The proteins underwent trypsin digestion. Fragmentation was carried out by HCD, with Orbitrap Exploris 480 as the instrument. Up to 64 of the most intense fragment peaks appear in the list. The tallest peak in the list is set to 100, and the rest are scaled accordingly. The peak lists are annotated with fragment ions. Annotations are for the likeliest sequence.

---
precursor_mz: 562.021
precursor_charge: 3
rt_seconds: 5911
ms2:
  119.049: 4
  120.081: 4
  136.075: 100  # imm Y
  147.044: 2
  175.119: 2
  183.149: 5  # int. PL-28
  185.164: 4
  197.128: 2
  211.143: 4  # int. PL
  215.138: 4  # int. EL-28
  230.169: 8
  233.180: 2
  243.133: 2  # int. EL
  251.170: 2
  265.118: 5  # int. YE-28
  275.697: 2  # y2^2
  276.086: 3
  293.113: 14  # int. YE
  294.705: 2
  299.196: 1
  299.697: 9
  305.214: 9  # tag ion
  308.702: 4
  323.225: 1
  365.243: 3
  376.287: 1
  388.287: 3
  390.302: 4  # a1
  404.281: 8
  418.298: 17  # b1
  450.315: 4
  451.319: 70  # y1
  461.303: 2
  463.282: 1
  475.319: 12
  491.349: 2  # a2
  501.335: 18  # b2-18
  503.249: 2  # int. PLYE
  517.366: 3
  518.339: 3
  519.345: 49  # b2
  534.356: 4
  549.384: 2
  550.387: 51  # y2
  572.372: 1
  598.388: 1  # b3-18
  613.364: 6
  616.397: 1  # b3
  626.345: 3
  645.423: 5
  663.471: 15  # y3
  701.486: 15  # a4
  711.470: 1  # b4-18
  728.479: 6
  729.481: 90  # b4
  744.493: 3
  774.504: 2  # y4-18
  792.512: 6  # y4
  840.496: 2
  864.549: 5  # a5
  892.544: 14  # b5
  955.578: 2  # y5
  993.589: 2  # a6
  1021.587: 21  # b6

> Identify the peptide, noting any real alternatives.
1. [TMTpro]-LTPLYELVK[TMTpro]	0.99

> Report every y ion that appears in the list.
y1, y2, y3, y4 and y5.